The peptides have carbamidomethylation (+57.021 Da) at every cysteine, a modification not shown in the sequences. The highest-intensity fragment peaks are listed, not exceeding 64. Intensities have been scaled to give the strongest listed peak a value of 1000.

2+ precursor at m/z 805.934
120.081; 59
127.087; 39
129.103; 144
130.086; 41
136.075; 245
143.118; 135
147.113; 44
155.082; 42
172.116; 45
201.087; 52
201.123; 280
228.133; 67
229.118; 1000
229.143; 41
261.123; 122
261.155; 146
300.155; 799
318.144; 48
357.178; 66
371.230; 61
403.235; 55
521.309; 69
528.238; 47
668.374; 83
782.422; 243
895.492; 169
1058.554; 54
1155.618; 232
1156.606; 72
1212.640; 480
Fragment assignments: 120.081 [F immonium]; 127.087 [GP-CO internal]; 129.103 [y1-H2O]; 130.086 [y1-NH3]; 136.075 [Y immonium]; 147.113 [y1]; 155.082 [GP internal]; 201.087 [EA internal]; 201.123 [a2]; 228.133 [IN internal]; 229.118 [b2]; 261.123 [PY internal]; 261.155 [y2]; 300.155 [b3]; 318.144 [GPY internal]; 357.178 [EAVG internal]; 521.309 [y4]; 668.374 [y5]; 782.422 [y6]; 1058.554 [y8]; 1155.618 [y9]; 1212.640 [y10]
Candidate: VEAVGPYINFFLNK
Certainty: confident
Chemical formula: C78H115N17O20
Calculated mass: 1609.8504 Da
Intensity explained: 87%
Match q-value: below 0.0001
Source protein: Arginine--tRNA ligase (argS, Q8DRW2)
Protein's organism: Streptococcus mutans

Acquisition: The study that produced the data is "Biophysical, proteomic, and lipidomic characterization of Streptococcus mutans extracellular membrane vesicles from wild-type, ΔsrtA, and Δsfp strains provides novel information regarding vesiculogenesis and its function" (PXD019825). The sample material stems from Streptococcus mutans serotype C. Experimental condition: material: cytoplasmic membrane; medium: Terleckyj defined medium; genotype: sfp deletion. The proteins were cleaved with trypsin. Instrument used: Q Exactive HF.